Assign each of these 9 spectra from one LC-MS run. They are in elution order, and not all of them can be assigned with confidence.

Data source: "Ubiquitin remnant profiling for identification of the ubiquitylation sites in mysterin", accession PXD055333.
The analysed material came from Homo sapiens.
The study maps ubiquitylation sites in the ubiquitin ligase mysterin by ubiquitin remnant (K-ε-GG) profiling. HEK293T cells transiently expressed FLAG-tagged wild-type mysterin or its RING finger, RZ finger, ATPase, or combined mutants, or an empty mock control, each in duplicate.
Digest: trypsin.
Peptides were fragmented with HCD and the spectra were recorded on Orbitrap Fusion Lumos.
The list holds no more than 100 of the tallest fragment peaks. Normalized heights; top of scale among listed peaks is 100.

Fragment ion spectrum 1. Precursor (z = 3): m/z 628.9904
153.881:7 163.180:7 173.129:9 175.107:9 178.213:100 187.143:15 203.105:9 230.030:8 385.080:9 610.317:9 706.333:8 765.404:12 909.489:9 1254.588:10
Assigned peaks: y6 (610.32); y8 +GK[+114.0429] (909.49); y11 +ESE (1254.59); b2 +TT (203.11); a2 (175.11)
Peptide call: TTTITIESEGK[+114.0429]GSTFAK (confidence 90%)
Formula: C80H133N21O31 | Calculated mass: 1883.9476 Da | Protein match: Chromodomain-helicase-DNA-binding protein 8 (CHD8, Q9HCK8)

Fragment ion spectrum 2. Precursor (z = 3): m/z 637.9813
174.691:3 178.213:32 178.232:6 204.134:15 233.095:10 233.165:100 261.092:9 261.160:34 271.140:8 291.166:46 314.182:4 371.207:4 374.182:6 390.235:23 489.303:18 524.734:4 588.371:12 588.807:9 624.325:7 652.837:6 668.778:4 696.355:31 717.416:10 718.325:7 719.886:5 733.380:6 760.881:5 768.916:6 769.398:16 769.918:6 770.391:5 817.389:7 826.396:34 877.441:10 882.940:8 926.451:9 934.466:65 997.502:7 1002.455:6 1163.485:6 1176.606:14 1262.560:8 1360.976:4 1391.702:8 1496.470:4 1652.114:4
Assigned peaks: y2 +GK (204.13); y3 +S (291.17); y4 +V (390.24); y5 +V (489.30); y6 +V (588.37); y7 +E (717.42); y8 +C[+57.0215] (877.44); y9 +G (934.47); y10 +K[+114.0429] (1176.61); y10^2 (588.81); y11^2 +A (624.33); y12^2 +G (652.84); y13 +S (1391.70); y13^2 (696.36); y14^2 +E (760.88); y15^2 +M (826.40); y16^2 +I (882.94); b2 +FI (261.16); y15-18^2 (817.39); b7-18 (718.33); a2 (233.17); int ME-28 (233.10); int ME (261.09); int AK[+114.0429] (314.18); int GAK[+114.0429] (371.21)
Peptide call: FIMESGAK[+114.0429]GC[+57.0215]EVVVSGK (confidence 99%)
Formula: C81H134N22O27S2 | Calculated mass: 1910.9230 Da | Protein match: Small ribosomal subunit protein uS3 (RPS3, P23396)

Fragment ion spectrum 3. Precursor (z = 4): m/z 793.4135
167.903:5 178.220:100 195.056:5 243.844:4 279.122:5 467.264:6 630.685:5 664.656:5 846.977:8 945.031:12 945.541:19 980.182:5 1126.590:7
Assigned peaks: y14^2 (846.98); y16^2 +PV (945.03); y16^2 isotope (945.54)
Peptide call: ESGYAGK[+114.0429]ISQM[+15.9949]PVILTPLHFDRDPLQK (confidence 60%)

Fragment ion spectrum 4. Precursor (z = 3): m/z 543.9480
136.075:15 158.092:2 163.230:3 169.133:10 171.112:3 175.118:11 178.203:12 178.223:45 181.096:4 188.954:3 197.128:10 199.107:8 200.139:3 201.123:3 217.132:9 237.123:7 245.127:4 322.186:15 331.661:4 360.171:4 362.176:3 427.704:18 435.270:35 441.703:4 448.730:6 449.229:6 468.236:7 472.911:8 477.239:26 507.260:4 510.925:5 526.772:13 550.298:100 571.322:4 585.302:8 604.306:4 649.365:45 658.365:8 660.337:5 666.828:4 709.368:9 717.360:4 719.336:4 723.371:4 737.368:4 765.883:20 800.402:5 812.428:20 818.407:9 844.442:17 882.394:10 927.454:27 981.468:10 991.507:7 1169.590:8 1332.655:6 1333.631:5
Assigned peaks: y1 +R (175.12); y2 +F (322.19); y3 +L (435.27); y4 +D (550.30); y5 +V (649.37); y6 +Y (812.43); y7 +D (927.45); y8 +K[+114.0429] (1169.59); y8^2 (585.30); y9 +Y (1332.66); y9^2 (666.83); y10^2 +T (717.36); y11^2 +P (765.88); y11^3 (510.93); b2 +VP (197.13); b6 (818.41); b7 +Y (981.47); y1-17 (158.09); a2 (169.13); int PT-28 (171.11); int PT-18 (181.10); int PT (199.11); int PTYK[+114.0429] (604.31); int PTYK[+114.0429]D (719.34); int PTYK[+114.0429]DY (882.39); imm. Y (136.08)
Peptide call: VPTYK[+114.0429]DYVDLFR (confidence 99%)
Formula: C76H112N18O22 | Calculated mass: 1628.8199 Da | Protein match: DNA-dependent protein kinase catalytic subunit (PRKDC, P78527)

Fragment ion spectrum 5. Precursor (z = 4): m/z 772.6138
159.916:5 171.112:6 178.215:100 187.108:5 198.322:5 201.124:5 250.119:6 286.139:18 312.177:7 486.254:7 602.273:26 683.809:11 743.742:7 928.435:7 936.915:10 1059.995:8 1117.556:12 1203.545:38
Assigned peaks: y2 +HR (312.18); y10 (1203.55); y10^2 (602.27); y11^2 +Y (683.81); b2 +GL (171.11); b3 +D (286.14); b9 (1117.56)
Peptide call: GLDVEDVK[+114.0429]FVINYDYPNSSEDYVHR (confidence 90%)
Formula: C137H199N35O47 | Calculated mass: 3086.4258 Da | Protein match: Probable ATP-dependent RNA helicase DDX17 (DDX17, Q92841)

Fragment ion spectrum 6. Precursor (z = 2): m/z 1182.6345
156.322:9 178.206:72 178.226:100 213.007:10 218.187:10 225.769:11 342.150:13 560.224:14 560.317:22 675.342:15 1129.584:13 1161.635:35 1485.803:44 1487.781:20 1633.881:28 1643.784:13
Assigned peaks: y4 (560.32); y5 +D (675.34); y9 (1161.64); y12 +PNL (1485.80)
Peptide call: FKLDLDFPNLPYLLDGK[+114.0429]NK (confidence 35%) / FKLDLDFPNLPYLLDGKNK[+114.0429] (confidence 20%)
The peaks do not settle the modification site.

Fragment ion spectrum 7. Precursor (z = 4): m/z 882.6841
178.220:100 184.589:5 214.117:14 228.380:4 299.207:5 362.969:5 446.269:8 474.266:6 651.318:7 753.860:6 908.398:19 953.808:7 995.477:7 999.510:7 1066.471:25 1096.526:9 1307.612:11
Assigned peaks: y5 (651.32); y7 +PC[+57.0215] (908.40); y9 +GT (1066.47); y11 +QL (1307.61); b3 +GGV (214.12); b5 +LF (474.27); b14-17^2 (753.86)
Peptide call: GGVLFPGTDHIDQWNK[+114.0429]VIEQLGTPC[+57.0215]PEFMK (confidence 60%)

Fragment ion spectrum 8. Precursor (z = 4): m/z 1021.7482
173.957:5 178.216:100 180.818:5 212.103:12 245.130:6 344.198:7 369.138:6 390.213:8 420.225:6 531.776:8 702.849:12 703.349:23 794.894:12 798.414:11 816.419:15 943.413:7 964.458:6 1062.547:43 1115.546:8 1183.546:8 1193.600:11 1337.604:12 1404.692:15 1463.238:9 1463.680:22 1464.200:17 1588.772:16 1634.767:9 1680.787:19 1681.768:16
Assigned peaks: y3 +GWK (390.21); y7 (1062.55); y7^2 (531.78); y8 +M (1193.60); y10 +PN (1404.69); y10^2 (702.85); y12 +PS (1588.77); y12^2 (794.89); y27^2 (1634.77); b8 (816.42); b8-18 (798.41); int VPF (344.20)
Peptide call: IGYNPATVPFVPISGWHGDNMLEPSPNMPWFK[+114.0429]GWK (confidence 60%)

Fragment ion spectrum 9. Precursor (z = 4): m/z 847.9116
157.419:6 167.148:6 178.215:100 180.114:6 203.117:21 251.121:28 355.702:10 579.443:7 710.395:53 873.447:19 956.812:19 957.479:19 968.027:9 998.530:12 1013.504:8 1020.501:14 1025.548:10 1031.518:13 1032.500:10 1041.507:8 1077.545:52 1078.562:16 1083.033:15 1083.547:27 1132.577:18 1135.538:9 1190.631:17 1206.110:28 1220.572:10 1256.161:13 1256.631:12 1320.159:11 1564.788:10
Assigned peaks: y8 (998.53); y15^2 (968.03); y16^2 +D (1025.55); y17^2 +D (1083.03); y18^2 +V (1132.58); y19^2 +F (1206.11); y21^2 +EV (1320.16); a2 (251.12)
Peptide call: FMQDPMEVFVDDETK[+114.0429]LTLHGLQQYYVK (confidence 55%) / FMQDPMEVFVDDETKLTLHGLQQYYVK[+114.0429] (confidence 30%)
The peaks do not settle the modification site.
Protein match: ATP-dependent RNA helicase DDX39A (DDX39A, O00148)